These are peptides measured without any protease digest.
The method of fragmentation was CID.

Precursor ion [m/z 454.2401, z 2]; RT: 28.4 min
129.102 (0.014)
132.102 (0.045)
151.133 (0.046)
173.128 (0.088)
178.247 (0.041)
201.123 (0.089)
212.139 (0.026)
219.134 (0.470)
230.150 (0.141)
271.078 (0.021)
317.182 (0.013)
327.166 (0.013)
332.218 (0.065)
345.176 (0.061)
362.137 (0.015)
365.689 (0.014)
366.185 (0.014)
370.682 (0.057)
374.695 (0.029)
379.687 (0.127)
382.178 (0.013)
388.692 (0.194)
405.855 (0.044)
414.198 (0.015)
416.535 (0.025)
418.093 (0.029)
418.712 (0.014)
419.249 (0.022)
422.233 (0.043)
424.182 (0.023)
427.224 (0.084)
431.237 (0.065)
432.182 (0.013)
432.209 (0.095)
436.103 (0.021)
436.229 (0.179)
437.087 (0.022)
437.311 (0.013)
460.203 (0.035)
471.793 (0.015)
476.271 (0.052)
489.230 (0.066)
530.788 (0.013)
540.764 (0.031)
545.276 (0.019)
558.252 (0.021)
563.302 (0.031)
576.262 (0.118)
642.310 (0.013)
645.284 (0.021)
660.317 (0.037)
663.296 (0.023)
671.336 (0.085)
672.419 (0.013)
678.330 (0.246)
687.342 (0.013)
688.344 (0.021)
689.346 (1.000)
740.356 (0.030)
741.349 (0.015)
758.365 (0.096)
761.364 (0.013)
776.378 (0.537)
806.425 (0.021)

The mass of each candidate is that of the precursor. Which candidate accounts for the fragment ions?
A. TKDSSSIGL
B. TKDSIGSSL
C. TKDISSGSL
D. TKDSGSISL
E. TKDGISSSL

Candidate D, TKDSGSISL. In terms of matched b and y ions, the counts are 10 for A, 12 for B, 10 for C, 16 for D and 10 for E.

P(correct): 0.99
Interpreted peaks: 132.102 = y1, 219.134 = y2, 332.218 = y3, 419.249 = y4, 476.271 = y5, 563.302 = y6, 678.330 = y7, 806.425 = y8, 230.150 = b2, 345.176 = b3, 432.209 = b4, 489.230 = b5, 576.262 = b6, 689.346 = b7, 776.378 = b8, 388.692 = b8^2, 201.123 = y2-H2O, 660.317 = y7-H2O, 212.139 = b2-H2O, 327.166 = b3-H2O, 414.198 = b4-H2O, 558.252 = b6-H2O, 671.336 = b7-H2O, 758.365 = b8-H2O, 379.687 = b8-H2O^2, 317.182 = a3